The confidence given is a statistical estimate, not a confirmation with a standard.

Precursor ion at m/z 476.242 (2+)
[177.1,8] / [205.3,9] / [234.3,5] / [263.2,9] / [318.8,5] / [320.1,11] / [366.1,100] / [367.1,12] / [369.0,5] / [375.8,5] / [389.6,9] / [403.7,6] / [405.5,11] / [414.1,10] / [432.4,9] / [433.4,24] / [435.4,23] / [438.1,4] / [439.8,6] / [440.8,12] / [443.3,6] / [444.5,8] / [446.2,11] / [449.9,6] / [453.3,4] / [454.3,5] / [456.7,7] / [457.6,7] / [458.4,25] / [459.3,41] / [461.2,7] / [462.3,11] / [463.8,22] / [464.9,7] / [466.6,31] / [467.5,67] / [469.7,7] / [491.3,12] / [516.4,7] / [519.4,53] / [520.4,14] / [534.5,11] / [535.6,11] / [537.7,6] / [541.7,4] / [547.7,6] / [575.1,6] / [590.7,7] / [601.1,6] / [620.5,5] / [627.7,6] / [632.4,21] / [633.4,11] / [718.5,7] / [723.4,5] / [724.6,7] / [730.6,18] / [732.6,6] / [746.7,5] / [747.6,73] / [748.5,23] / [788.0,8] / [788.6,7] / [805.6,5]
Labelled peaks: 747.6 y7, 467.5 precursor-18^2, 519.4 y5, 433.4 b4, 748.5 y7 M+1, 632.4 y6, 520.4 y5 M+1, 633.4 y6 M+1, 462.3 y4, 320.1 b3, 177.1 a2, 718.5 b7, 805.6 b8
What it could be: {"GFDLGDLSK": "98%"}
Molecular formula: C42H66N10O15
Calculated mass: 950.4709 Da
Intensity explained: 36%
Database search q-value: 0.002
Order not fixed by the main ion series: G1-F2, D6-L7

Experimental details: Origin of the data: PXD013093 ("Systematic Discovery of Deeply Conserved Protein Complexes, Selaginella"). The sample under study is from Selaginella moellendorffii. Sample details: run type: fraction series; material: green tissue; extract: native protein extract, size exclusion chromatography; fraction: SEC fraction 12. The proteins underwent trypsin digestion. Spectra were acquired on Orbitrap Fusion Lumos. Expect fragment mass errors of up to 0.5 m/z.